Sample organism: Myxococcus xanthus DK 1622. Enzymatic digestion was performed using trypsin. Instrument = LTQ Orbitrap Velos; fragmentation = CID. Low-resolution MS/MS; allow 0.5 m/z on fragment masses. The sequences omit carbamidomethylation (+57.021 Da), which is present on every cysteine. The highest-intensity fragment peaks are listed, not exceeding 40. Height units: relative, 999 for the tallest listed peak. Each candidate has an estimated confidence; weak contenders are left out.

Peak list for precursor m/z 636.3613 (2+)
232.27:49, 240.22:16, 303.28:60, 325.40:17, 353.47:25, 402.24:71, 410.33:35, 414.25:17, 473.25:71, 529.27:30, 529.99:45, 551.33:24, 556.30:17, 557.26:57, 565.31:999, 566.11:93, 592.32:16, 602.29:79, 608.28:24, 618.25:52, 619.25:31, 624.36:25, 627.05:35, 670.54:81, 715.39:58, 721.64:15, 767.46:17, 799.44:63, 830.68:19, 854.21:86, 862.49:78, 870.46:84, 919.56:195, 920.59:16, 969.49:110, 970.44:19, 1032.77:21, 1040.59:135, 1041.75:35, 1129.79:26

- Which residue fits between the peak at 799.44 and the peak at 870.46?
  The spacing comes out at 71.02. That corresponds to alanine (A), residue mass 71.04.

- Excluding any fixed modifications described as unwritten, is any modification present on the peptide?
  No, none to report.

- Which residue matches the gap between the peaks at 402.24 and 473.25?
  A residue mass of 71.04, that of alanine (A), matches the observed gap of 71.01.

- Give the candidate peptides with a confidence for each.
  AAPLGFLEAVAGR, very high

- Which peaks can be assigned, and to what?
  232.27: y2 | 240.22: b3 | 303.28: y3 | 402.24: y4 | 410.33: b5 | 473.25: y5 | 529.27: a6 | 557.26: b6 | 565.31: y11^2 | 602.29: y6 | 670.54: b7 | 715.39: y7 | 799.44: b8 | 862.49: y8 | 870.46: b9 | 919.56: y9 | 920.59: y9+i | 969.49: b10 | 970.44: b10+i | 1040.59: b11 | 1041.75: b11+i | 1129.79: y11

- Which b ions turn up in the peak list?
  b3, b5, b6, b7, b8, b9, b10 and b11.